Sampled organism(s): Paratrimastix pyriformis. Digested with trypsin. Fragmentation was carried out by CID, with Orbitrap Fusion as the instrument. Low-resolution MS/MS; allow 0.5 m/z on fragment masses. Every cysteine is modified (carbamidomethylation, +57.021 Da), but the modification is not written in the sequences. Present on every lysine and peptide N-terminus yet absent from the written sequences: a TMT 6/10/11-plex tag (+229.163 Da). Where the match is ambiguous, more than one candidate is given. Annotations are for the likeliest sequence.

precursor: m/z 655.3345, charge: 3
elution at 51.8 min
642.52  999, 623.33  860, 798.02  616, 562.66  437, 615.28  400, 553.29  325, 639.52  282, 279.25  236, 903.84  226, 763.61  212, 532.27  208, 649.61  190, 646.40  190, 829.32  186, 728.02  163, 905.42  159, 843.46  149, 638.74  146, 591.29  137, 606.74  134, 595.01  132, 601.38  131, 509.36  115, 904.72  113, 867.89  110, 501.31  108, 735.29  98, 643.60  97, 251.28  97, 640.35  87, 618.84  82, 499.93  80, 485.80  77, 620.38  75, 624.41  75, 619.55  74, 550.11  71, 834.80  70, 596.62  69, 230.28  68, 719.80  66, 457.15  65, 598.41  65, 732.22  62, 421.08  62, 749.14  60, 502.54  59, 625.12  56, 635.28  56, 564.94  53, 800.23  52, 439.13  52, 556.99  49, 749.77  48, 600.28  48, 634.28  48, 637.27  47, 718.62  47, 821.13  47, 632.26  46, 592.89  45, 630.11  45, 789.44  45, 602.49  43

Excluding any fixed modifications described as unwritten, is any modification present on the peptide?
No modification to report.

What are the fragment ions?
251.28: b2(2+), 279.25: y2, 439.13: y3, 501.31: b2, 562.66: b10(3+), 615.28: b6(2+), 649.61: precursor-H2O(3+), 728.02: b8(2+), 735.29: y6, 763.61: b9(2+), 843.46: b10(2+)

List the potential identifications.
  RDCPNKPQACPY, probability 0.98

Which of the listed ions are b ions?
b2, b6, b8, b9 and b10.

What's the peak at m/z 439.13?
Peak at m/z 439.13, assigned y3: the last 3 residues (CPY), charge 1+.

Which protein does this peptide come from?
TRAF-type domain-containing protein (PAPYR_12312, A0ABQ8U6N4), residues 239 to 250; the same sequence is also encoded elsewhere (other genes: 2).

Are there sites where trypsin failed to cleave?
1 altogether: after R1.